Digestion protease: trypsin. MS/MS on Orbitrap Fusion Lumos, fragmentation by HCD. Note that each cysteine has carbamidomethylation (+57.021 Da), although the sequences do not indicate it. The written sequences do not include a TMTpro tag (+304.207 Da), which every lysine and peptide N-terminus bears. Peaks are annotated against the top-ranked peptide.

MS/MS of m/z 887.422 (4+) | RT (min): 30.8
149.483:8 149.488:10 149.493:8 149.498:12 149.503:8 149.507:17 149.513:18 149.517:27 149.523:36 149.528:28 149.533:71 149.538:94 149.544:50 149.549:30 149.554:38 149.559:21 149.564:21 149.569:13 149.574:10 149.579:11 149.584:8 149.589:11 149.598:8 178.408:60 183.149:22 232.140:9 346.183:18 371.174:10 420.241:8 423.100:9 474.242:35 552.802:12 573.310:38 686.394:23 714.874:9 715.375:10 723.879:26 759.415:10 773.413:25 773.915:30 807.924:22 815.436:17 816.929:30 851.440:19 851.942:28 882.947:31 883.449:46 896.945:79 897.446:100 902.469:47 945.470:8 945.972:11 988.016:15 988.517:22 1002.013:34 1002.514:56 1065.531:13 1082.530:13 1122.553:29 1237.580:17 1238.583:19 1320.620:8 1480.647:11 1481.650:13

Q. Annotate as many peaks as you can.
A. 232.140 (y2+ +GR); 346.183 (y3+ +N); 474.242 (y4+ +Q); 573.310 (y5+ +V); 686.394 (y6+ +I); 815.436 (y7+ +E); 902.469 (y8+ +S); 1065.531 (y9+ +Y); 1122.553 (y10+ +G); 1237.580 (y11+ +D); 420.241 (b1+ +D); 552.802 (b8++); 723.879 (b12++); 773.413 (b13++ +V); 816.929 (b14++ +S); 896.945 (b15++ +C); 945.470 (b16++ +P); 1002.013 (b17++ +I); 1320.620 (y12-CH4SO+); 1480.647 (y13-CH4SO+); 714.874 (b12-H2O++); 807.924 (b14-H2O++); 371.174 (internal CPI); 423.100 (internal CM[Oxidation]D); 715.375 (b12-H2O++ isotope); 773.915 (b13++ isotope); 897.446 (b15++ isotope); 945.972 (b16++ isotope); 1002.514 (b17++ isotope); 1238.583 (y11+ isotope); 1481.650 (y13-CH4SO+ isotope)

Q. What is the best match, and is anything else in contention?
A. DEGATGLRPSGTVSCPICM[Oxidation]DGYSEIVQNGR
ID confidence: very strong
Alternatives: -

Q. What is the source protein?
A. E3 ubiquitin-protein ligase RNF4 (RNF4, P78317), residues 118 to 147.

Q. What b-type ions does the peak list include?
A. b1, b8, b12, b13, b14, b15, b16 and b17.

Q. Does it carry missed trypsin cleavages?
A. No site was missed.

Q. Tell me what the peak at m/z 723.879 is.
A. The ion at m/z 723.879 is b12++, corresponding to the first 12 residues (DEGATGLRPSGT), charge 2+.